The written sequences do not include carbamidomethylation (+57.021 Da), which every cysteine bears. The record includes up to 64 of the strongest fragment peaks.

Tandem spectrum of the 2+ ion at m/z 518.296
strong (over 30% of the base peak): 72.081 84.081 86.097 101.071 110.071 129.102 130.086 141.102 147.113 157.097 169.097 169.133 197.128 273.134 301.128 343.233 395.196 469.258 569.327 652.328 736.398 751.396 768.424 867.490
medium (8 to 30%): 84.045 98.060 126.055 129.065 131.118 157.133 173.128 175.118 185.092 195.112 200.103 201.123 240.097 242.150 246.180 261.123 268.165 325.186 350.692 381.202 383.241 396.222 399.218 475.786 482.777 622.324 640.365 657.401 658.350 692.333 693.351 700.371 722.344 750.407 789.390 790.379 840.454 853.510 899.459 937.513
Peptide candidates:
- APVQAPEPVK - 0.99
Mods: none | Molecular formula: C47H78N12O14 | Share of listed intensity explained: 41% | Backbone bonds with an ion: 8 of 9 | Precursor neutral mass: 1034.577 Da | Residues the ladder does not order: P6-E7
Ion assignments:
* 147.11 = y1
* 246.18 = y2
* 343.23 = y3
* 569.33 = y5
* 640.37 = y6
* 768.42 = y7
* 867.49 = y8
* 482.78 = y9^2
* 169.10 = b2
* 268.17 = b3
* 396.22 = b4
* 693.35 = b7
* 129.10 = y1-H2O
* 130.09 = y1-NH3
* 750.41 = y7-H2O
* 751.40 = y7-NH3
* 141.10 = a2
* 325.19 = int. PVQ
* 72.08 = imm V
* 84.05 = imm E-H2O
* 84.08 = imm K-NH3
* 101.07 = imm Q

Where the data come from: Biological source: Danio rerio. Recorded for this sample: material: whole brain homogenate. The proteins had been digested by trypsin. Measured on Q Exactive.